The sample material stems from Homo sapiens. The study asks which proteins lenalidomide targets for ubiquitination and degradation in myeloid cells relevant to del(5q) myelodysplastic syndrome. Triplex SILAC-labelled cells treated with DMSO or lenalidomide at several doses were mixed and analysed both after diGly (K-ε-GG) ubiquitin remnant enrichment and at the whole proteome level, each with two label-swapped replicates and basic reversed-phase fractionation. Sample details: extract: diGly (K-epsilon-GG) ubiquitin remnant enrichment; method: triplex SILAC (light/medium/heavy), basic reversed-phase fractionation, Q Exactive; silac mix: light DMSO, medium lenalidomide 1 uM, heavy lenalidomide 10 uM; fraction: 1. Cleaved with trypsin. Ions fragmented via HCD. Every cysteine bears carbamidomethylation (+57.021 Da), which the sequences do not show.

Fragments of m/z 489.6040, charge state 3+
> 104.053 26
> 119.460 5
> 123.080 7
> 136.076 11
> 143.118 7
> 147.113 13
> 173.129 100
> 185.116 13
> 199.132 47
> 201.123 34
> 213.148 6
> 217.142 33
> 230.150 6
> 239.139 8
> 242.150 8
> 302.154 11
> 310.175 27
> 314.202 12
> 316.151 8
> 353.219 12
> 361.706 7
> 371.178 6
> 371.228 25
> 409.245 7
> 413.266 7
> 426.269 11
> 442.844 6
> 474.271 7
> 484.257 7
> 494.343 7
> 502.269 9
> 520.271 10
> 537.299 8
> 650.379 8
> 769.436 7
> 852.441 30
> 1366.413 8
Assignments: [(147.113, "y1+ +K"), (310.175, "y2+ +Y"), (409.245, "y3+ +V"), (537.299, "y4+ +Q"), (650.379, "y5+ +L"), (852.441, "y7+ +SD"), (201.123, "b2+ +SL"), (314.202, "b3+ +L"), (371.228, "b4+ +G"), (502.269, "b5+ +M"), (520.271, "y4-NH3+"), (474.271, "y8-H2O++"), (353.219, "b4-H2O+"), (484.257, "b5-H2O+"), (173.129, "a2+"), (242.150, "int(LQ)"), (302.154, "int(LGM)"), (316.151, "int(LSD)"), (104.053, "Imm-M"), (136.076, "Imm-Y")]
Top hit: SLLGMLSDLQVYK (99%)
Modified residues: none | Elemental formula: C66H111N15O20S | Theoretical neutral mass: 1465.7851 Da | Protein: Cullin-4A (CUL4A, Q13619) | Taxon: Homo sapiens | Neutral mass: 1465.790 Da | Residues whose order the peaks leave open: S1-L2, S7-D8